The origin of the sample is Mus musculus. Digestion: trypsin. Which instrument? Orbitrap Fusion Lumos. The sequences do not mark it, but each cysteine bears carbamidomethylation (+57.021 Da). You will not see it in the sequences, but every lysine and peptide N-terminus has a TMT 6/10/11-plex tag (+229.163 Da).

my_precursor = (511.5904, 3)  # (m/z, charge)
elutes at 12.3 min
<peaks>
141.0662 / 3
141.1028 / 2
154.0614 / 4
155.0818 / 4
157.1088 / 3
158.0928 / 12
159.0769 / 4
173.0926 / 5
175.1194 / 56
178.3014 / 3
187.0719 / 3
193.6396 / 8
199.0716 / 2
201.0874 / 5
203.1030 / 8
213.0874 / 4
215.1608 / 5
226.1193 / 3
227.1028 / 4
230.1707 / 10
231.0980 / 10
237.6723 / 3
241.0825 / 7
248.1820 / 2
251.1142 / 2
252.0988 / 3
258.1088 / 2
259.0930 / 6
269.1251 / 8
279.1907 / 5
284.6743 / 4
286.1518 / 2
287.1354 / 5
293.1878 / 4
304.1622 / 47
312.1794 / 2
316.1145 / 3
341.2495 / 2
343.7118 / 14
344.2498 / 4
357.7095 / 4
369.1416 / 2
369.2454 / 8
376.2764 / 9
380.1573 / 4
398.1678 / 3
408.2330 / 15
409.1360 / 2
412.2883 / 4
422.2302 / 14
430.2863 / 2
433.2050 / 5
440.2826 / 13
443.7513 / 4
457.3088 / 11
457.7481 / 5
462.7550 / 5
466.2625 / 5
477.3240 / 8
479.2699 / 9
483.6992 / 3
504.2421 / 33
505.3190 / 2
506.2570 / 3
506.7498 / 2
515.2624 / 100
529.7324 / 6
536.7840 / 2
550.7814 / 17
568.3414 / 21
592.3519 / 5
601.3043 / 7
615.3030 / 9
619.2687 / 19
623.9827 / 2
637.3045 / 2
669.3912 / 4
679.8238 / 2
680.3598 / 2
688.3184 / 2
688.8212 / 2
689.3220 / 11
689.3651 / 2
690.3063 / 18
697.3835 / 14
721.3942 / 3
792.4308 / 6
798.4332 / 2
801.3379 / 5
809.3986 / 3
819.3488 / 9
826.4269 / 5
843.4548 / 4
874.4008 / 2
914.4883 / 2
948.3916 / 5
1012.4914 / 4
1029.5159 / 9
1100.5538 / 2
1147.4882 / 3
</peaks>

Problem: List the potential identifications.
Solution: RAQEEADAEER
Match confidence: secure

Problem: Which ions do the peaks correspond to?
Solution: y1-H2O at 157.1088; y1-NH3 at 158.0928; int AD-CO at 159.0769; int EA-CO at 173.0926; y1 at 175.1194; int AD at 187.0719; b1²⁺ at 193.6396; int EA at 201.0874; intact tag at 230.1707; int EE-CO at 231.0980; int EE-H2O at 241.0825; int QE at 258.1088; int EE at 259.0930; b3-NH3²⁺ at 284.6743; y2-H2O at 286.1518; y2-NH3 at 287.1354; b3²⁺ at 293.1878; y2 at 304.1622; int EAD at 316.1145; b4²⁺ at 357.7095; b5²⁺ at 422.2302; y3 at 433.2050; b2-NH3 at 440.2826; b2 at 457.3088; b6²⁺ at 457.7481; y4 at 504.2421; b7-H2O²⁺ at 506.2570; b7-NH3²⁺ at 506.7498; b7²⁺ at 515.2624; b8²⁺ at 550.7814; b3-NH3 at 568.3414; b9²⁺ at 615.3030; y5 at 619.2687; b10²⁺ at 679.8238; y6 at 690.3063; b4-NH3 at 697.3835; y7-H2O at 801.3379; y7 at 819.3488; b5-NH3 at 826.4269; b5 at 843.4548; b6 at 914.4883; y8 at 948.3916; b7-NH3 at 1012.4914; b7 at 1029.5159; b8 at 1100.5538; y10 at 1147.4882

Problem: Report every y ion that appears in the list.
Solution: y1, y2, y3, y4, y5, y6, y7, y8 and y10.